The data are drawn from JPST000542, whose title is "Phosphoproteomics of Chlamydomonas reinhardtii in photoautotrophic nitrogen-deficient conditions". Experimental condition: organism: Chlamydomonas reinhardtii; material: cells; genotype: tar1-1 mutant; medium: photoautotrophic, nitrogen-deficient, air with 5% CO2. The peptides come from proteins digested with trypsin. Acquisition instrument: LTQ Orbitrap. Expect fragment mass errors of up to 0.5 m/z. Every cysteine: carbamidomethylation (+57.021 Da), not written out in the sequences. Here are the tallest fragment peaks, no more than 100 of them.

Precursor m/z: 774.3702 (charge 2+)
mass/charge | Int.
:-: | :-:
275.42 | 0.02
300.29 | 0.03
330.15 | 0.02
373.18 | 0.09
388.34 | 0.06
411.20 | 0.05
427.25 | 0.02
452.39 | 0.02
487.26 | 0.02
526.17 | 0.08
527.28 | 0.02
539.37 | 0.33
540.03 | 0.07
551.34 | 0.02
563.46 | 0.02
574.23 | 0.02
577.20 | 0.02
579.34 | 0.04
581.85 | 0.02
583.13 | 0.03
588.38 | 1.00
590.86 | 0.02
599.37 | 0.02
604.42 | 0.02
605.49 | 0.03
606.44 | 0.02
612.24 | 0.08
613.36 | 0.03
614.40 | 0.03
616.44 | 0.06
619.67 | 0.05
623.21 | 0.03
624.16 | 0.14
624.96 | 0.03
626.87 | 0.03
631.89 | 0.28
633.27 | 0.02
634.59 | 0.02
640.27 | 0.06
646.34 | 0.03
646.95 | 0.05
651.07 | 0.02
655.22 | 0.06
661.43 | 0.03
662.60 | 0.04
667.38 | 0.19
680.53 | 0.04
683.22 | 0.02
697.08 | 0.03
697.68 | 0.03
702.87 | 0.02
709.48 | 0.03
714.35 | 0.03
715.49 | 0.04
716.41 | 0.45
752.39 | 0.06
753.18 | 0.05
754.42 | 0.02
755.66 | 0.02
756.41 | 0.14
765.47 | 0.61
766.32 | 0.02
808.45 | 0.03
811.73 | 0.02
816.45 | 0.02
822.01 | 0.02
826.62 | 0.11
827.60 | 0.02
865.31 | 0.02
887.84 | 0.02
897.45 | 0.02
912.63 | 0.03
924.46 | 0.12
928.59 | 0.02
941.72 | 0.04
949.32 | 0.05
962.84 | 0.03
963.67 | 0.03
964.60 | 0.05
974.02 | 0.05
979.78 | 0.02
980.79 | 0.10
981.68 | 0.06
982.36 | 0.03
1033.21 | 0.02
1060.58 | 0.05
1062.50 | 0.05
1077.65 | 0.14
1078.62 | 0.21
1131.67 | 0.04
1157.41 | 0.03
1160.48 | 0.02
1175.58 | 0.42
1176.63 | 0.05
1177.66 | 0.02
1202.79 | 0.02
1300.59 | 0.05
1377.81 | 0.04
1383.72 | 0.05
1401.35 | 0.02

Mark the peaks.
{"599.37": "y5", "714.35": "y6", "924.46": "y8", "1078.62": "y10", "1175.58": "y11", "588.38": "y11++", "631.89": "y12++", "373.18": "b4", "624.16": "b7", "1300.59": "b13", "616.44": "y6-H3PO4", "826.62": "y8-H3PO4", "1060.58": "y10-H2O", "1077.65": "y11-H3PO4", "816.45": "b9-H2O", "1131.67": "b12-H3PO4", "1383.72": "b14-H2O", "539.37": "y11-H3PO4++ or a6", "765.47": "prec-H2O++", "624.96": "b7 iso1", "827.60": "y8-H3PO4 iso1", "1176.63": "y11 iso1"}

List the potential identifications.
- AVDSPPGPLDS[Phospho]IATK	highly likely

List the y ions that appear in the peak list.
y5, y6, y8, y10, y11 and y12.

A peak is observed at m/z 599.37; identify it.
Peak m/z 599.37 -> y5: the last 5 residues (SIATK), charge 1+.